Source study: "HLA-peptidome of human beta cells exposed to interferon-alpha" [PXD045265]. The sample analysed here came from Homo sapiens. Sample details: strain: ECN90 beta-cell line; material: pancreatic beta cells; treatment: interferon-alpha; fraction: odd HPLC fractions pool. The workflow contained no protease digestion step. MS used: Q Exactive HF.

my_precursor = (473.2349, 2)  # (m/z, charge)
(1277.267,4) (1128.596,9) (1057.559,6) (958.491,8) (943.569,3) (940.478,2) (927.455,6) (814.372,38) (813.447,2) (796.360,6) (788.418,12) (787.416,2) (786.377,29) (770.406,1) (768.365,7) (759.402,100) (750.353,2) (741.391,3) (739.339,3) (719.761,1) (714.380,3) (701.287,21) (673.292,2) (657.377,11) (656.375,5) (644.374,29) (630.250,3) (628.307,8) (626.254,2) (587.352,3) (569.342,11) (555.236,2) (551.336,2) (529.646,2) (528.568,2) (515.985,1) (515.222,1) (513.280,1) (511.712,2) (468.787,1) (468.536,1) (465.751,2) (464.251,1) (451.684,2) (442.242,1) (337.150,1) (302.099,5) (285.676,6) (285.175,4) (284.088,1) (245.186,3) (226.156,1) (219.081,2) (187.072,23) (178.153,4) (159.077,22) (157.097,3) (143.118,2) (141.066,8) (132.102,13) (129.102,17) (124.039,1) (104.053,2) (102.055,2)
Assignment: GEDGDRALL (confidence 99%)
Intensity explained: 66%; Source protein: Insulinoma-associated protein 1 (INSM1, Q01101); Order not shown by the fragments: G1-E2, D5-R6
Fragment ions: 132.102 = y1, 245.186 = y2, 587.352 = y5, 644.374 = y6, 759.402 = y7, 187.072 = b2, 302.099 = b3, 630.250 = b6, 701.287 = b7, 814.372 = b8, 569.342 = y5-H2O, 285.175 = y5-H2O++, 741.391 = y7-H2O, 284.088 = b3-H2O, 796.360 = b8-H2O, 159.077 = a2, 673.292 = a7, 786.377 = a8, 102.055 = imm(E)